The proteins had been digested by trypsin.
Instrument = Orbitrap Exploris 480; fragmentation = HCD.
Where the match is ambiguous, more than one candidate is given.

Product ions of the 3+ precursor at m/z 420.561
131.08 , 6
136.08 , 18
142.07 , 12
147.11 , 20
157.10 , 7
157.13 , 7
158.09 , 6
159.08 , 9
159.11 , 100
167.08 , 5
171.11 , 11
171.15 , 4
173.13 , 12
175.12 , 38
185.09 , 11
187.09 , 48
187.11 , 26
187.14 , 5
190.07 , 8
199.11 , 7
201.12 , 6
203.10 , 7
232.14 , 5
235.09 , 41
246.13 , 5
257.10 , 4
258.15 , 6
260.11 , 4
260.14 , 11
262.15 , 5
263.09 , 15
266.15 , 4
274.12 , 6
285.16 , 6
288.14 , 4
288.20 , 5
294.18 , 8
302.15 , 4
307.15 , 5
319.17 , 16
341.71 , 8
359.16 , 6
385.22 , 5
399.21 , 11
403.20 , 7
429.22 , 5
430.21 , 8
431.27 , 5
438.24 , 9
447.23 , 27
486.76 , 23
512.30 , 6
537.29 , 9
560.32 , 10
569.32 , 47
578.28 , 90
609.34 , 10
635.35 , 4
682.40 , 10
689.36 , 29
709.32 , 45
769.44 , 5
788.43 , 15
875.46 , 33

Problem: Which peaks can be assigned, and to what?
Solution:
y1 +R: 175.12
y3 +QK: 431.27
y4 +E: 560.32
y5 +E: 689.36
y6 +V: 788.43
y7 +S: 875.46
y7 2+: 438.24
y8 2+ +P: 486.76
y9 2+ +T: 537.29
b2 +SV: 187.11
y1-NH3: 158.09
a2: 159.11

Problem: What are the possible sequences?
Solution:
  SVTPSVEEQKR - 99%
Probable second peptide in the scan: MMMQSGR, charge 2, m/z 420.68; its peaks: y2 232.14, b2 263.09, y3 319.17, y4 447.23, y5 578.28, y6 709.32